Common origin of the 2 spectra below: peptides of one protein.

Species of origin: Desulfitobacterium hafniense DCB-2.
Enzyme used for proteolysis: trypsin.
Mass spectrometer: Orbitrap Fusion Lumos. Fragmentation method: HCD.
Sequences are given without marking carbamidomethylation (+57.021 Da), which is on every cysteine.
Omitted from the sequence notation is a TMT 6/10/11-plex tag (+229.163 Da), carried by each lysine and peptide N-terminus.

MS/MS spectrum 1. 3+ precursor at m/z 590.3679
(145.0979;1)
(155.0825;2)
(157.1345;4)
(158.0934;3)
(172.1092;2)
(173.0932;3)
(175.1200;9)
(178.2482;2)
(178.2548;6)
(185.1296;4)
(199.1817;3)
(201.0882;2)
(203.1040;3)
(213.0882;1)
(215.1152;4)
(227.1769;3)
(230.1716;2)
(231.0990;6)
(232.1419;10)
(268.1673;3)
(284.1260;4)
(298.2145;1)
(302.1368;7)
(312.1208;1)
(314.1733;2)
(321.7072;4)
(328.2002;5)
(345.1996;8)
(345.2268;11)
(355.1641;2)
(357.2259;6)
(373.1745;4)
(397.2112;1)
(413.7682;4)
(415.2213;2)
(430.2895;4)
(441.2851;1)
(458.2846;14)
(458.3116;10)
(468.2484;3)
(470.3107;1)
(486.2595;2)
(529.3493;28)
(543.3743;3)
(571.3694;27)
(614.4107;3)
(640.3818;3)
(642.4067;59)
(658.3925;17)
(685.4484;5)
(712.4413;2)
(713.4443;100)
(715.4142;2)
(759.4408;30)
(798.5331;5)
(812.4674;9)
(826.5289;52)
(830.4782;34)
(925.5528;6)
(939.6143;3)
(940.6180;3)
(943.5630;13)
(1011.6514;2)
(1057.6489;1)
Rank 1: DLLAALLATEALLGR
Match probability: 99%
Fragment matches: int(AT-CO) (145.0979); int(AT-H2O) (155.0825); int(LA-CO) (157.1345); y1-NH3 (158.0934); int(AT) (173.0932); y1 (175.1200); int(LA) (185.1296); int(LL-CO) (199.1817); int(EA) (201.0882); int(TE-CO) (203.1040); int(TE-H2O) (213.0882); y2-NH3 (215.1152); int(LL) (227.1769); intact tag (230.1716); int(TE) (231.0990); y2 (232.1419); int(ATE-H2O) (284.1260); int(LLA) (298.2145); int(ATE) (302.1368); int(EAL) (314.1733); y3-NH3 (328.2002); b1 (345.1996); y3 (345.2268); int(ATEA) (373.1745); int(LATE) (415.2213); a2 (430.2895); y4-NH3 (441.2851); b2 (458.2846); y4 (458.3116); y5 (529.3493); a3 (543.3743); b3 (571.3694); a4 (614.4107); y6-H2O (640.3818); b4 (642.4067); y6 (658.3925); a5 (685.4484); b5 (713.4443); y7 (759.4408); a6 (798.5331); y8-H2O (812.4674); b6 (826.5289); y8 (830.4782); y9-H2O (925.5528); b7 (939.6143); b7 iso1 (940.6180); y9 (943.5630)

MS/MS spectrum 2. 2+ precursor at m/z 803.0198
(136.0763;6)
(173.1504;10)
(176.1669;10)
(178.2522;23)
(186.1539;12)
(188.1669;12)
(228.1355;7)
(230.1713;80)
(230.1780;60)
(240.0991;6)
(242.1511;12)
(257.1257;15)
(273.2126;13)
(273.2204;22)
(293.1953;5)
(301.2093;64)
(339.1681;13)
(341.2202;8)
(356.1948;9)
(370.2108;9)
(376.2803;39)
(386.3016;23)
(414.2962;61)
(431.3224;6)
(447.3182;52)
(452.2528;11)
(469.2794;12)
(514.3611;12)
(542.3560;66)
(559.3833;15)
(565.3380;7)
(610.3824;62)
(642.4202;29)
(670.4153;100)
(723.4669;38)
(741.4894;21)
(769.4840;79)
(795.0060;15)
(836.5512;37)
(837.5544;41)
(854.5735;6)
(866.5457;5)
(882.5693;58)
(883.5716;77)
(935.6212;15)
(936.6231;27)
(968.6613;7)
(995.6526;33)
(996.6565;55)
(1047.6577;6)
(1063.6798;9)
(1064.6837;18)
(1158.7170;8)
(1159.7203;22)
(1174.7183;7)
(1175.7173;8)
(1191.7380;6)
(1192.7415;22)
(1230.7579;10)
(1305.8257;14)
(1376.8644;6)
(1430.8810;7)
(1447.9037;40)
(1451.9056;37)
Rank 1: AIQQVLLYAK
Match probability: 99%
Fragment matches: Imm-Y (136.0763); int(QV) (228.1355); intact tag (230.1713); int(IQ) (242.1511); int(QQ) (257.1257); a1 (273.2126); b1 (301.2093); int(QVL) (341.2202); int(QQV) (356.1948); int(IQQ) (370.2108); y1 (376.2803); a2 (386.3016); b2 (414.2962); y2 (447.3182); int(IQQV) (469.2794); a3 (514.3611); b3 (542.3560); y3 (610.3824); a4 (642.4202); b4 (670.4153); y4 (723.4669); a5 (741.4894); b5 (769.4840); y5 (836.5512); a6 (854.5735); b6 (882.5693); y6 (935.6212); b7 (995.6526); y7 (1063.6798); b8 (1158.7170); y8-NH3 (1174.7183); y8-NH3 iso1 (1175.7173); y8 (1191.7380)

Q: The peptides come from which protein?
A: Dihydropteroate synthase DHPS (Dhaf_0722, B8FW00).

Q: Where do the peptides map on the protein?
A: AIQQVLLYAK (81-90), DLLAALLATEALLGR (233-247).

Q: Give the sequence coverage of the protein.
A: They account for 25 of the protein's 269 residues (9%).